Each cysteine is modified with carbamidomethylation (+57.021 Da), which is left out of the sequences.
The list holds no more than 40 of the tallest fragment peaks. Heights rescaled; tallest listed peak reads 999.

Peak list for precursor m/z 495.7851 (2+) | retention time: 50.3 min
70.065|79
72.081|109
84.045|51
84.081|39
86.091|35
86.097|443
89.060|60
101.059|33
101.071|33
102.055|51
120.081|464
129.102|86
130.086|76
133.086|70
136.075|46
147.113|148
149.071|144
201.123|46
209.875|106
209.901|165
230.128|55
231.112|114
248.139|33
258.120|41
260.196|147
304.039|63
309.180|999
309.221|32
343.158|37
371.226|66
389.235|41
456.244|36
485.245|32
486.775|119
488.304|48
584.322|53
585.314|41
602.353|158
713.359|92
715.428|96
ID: QFINVEIK
Probability: 0.99
Calculated monoisotopic mass: 989.5546 Da
Precursor error: +1.1 ppm
Intensity explained: 55%
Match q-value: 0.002
Taxon: Toxoplasma gondii
Neutral mass: 989.556 Da
Order not fixed by the main ion series: Q1-F2
Matched peaks:
72.081  immonium V
84.045  immonium E-H2O
84.081  immonium K-NH3
86.097  immonium L/I
101.071  a(1)+
102.055  immonium E
120.081  immonium F
129.102  y(1)-H2O+
130.086  y(1)-NH3+
147.113  y(1)+
248.139  a(2)+
258.120  b(2)-H2O+
260.196  y(2)+
343.158  internal NVE
371.226  y(3)-H2O+
389.235  y(3)+
456.244  internal INVE
485.245  b(4)-H2O+
486.775  p-H2O++
488.304  y(4)+
584.322  b(5)-H2O+
585.314  b(5)-NH3+
602.353  y(5)+
713.359  b(6)-H2O+
715.428  y(6)+

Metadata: The origin of the sample is Toxoplasma gondii. The study characterizes a predicted protein phosphatase 2A complex (PP2A-2) and Daughter Cell Scaffold proteins needed for cytokinetic abscission in Toxoplasma gondii tachyzoites. Co-immunoprecipitation of epitope-tagged PP2A-A2 (myc) and PP2A-C2 (Ty) from conditional knockdown strains, with the parental DiCre strain as control, was analysed by mass spectrometry to find interacting partners, in one biological replicate; the soluble input fraction was also analysed. Parasite lysates immunoprecipitated with anti-Ty or anti-myc on protein A beads; iST kit (IP) or urea/trypsin in-solution digestion (input); nanoLC C18 90 min gradient, Q Exactive HF, data-dependent HCD. Proteins were cut into peptides with trypsin. Note that the instrument was Q Exactive HF.